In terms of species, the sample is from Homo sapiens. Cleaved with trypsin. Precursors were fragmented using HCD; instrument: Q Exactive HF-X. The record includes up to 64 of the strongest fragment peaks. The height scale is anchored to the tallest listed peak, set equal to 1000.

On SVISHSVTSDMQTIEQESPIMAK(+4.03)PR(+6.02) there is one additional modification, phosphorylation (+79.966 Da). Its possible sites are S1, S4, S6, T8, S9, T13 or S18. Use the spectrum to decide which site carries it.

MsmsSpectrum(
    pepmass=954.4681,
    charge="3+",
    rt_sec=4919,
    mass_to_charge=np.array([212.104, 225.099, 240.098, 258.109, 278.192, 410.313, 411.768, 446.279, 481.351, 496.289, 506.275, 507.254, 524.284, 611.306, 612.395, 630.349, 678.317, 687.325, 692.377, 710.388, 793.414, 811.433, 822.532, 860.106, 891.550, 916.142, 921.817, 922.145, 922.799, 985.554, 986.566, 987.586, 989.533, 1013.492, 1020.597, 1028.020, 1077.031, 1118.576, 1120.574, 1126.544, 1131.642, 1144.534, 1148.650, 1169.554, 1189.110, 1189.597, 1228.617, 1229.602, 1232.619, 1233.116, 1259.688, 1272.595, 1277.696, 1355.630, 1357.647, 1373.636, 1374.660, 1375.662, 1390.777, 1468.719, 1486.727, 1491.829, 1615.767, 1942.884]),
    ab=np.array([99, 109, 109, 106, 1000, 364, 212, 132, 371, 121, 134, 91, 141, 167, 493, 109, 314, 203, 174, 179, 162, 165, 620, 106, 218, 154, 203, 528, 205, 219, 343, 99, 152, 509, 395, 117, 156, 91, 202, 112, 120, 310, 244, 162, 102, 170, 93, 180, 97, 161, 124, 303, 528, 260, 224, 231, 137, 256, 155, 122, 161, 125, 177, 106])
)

The evidence from b13++ at 687.325, b13 at 1373.636 and y11 at 1375.662 fits S18 and not T13. The ions b10 at 1013.492, b11 at 1144.534 and y11 at 1375.662 fit S18 and not S9. Supporting ion data: b10 at 1013.492, b11 at 1144.534 and y11 at 1375.662. Fit: S18, not T8. S18 carries the modification: SVISHSVTSDMQTIEQES(+79.97)PIMAK(+4.03)PR(+6.02).

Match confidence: 99%
Annotation: 278.19: y2; 410.31: y3; 481.35: y4; 612.40: y5; 822.53: y7; 411.77: y7++; 989.53: y8; 1118.58: y9; 1375.66: y11; 1169.55: y20++; 524.28: b5; 710.39: b7; 811.43: b8; 1013.49: b10; 507.25: b10++; 1144.53: b11; 1272.60: b12; 1373.64: b13; 687.33: b13++; 1486.73: b14; 1615.77: b15; 891.55: y8-H3PO4; 446.28: y8-H3PO4++; 1020.60: y9-H3PO4; 1148.65: y10-H3PO4; 1228.62: y10-H2O; 1229.60: y10-NH3; 1277.70: y11-H3PO4; 1357.65: y11-H2O; 1390.78: y12-H3PO4; 1491.83: y13-H3PO4; 1120.57: y20-H3PO4++; 1189.11: y21-H3PO4++; 1232.62: y22-H3PO4++; 506.28: b5-H2O; 692.38: b7-H2O; 793.41: b8-H2O; 1355.63: b13-H2O; 678.32: b13-H2O++; 1468.72: b14-H2O; 496.29: a5; 921.82: precursor-H3PO4+++; 225.10: int(SH); 240.10: int(EQ-H2O); 258.11: int(EQ); 922.15: precursor-H3PO4+++ isotope; 1233.12: y22-H3PO4++ isotope